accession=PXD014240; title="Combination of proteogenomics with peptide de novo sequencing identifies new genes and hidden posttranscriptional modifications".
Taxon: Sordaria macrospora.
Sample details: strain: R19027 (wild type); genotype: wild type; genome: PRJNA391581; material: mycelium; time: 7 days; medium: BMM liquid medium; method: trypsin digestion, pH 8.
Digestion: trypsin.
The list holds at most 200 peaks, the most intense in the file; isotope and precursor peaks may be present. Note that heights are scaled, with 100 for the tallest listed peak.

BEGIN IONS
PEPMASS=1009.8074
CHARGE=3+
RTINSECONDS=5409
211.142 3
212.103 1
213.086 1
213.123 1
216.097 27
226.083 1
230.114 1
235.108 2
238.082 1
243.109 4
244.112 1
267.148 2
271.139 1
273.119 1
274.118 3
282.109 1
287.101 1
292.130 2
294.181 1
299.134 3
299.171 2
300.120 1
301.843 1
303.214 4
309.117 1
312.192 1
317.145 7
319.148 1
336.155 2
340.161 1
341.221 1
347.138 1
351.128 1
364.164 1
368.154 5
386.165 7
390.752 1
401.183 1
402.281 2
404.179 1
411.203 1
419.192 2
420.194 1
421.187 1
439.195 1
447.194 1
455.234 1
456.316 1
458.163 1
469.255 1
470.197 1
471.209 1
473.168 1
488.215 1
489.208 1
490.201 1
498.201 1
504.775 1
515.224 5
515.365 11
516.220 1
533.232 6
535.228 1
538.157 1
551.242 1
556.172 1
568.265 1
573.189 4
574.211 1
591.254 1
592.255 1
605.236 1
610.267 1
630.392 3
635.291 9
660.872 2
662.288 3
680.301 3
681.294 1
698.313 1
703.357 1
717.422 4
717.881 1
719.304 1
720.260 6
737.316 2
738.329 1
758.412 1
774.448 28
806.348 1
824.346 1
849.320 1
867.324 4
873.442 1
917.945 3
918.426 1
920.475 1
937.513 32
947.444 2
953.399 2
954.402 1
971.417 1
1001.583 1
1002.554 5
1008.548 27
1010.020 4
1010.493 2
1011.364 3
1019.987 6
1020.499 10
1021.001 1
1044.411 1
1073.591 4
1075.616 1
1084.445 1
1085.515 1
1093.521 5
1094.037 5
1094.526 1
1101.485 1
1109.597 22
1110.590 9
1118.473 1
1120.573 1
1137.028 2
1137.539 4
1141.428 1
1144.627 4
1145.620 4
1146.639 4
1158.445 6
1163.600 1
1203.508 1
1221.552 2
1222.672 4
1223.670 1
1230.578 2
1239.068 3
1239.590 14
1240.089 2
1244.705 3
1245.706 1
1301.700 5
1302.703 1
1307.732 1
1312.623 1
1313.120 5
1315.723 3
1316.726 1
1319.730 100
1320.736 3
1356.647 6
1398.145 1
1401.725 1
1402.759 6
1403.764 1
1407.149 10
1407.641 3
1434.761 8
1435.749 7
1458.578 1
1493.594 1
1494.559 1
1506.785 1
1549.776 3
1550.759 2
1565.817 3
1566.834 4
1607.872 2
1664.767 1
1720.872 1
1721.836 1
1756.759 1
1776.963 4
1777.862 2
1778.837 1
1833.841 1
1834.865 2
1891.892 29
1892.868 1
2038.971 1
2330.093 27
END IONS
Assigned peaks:
211.14: int. PL
212.10: int. QT-H2O
213.09: int. DP
216.10: b2
230.11: int. QT
235.11: int. SF
274.12: int. FGS-H2O
292.13: int. FGS
294.18: int. PLT-H2O
299.13: b3-H2O
300.12: b3-NH3
303.21: y2
312.19: int. PLT
317.15: b3
336.16: int. TSF
386.17: b4-H2O
402.28: y3
404.18: b4
439.20: int. SFFG
469.26: y8 2+
504.78: y9 2+
515.37: y4
533.23: b5-H2O
551.24: b5
630.39: y5
680.30: b6-H2O
681.29: b6-NH3
698.31: b6
717.42: y6
717.88: y13 2+
737.32: b7-H2O
774.45: y7
824.35: b8-H2O
917.95: y18 2+
920.48: y8-NH3
937.51: y8
971.42: b9-H2O
1019.99: y20 2+
1093.52: y21 2+
1109.60: y10
1110.59: y10 iso1
1118.47: b10-H2O
1137.03: y22 2+
1137.54: y22 2+ iso1
1222.67: y11
1223.67: y11 iso1
1230.58: y24-NH3 2+
1239.07: y24 2+
1301.70: y12-H2O
1302.70: y12-H2O iso1
1312.62: y25 2+
1319.73: y12
1320.74: y12 iso1
1398.15: y27-NH3 2+
1434.76: y13
1549.78: y14
1720.87: y16
1777.86: y17
1834.87: y18
1891.89: y19
2038.97: y20
2330.09: y23
Sequence: SQTSFFGSFFGGGGNDDPLTAYGSDLVKR
Estimated probability: 99%
Mods: none | Monoisotopic mass: 3026.4046 Da | Error: -1.4 ppm | Bonds covered: 25 of 28 | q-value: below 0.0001 | Protein match: Linoleate diol synthase (SMACR_09193, A0A8S9A3N1) | Residues: 885-913 | Protein's organism: Sordaria macrospora | Precursor neutral mass: 3026.400 Da | Order not shown by the fragments: S1-Q2, G14-N15, K28-R29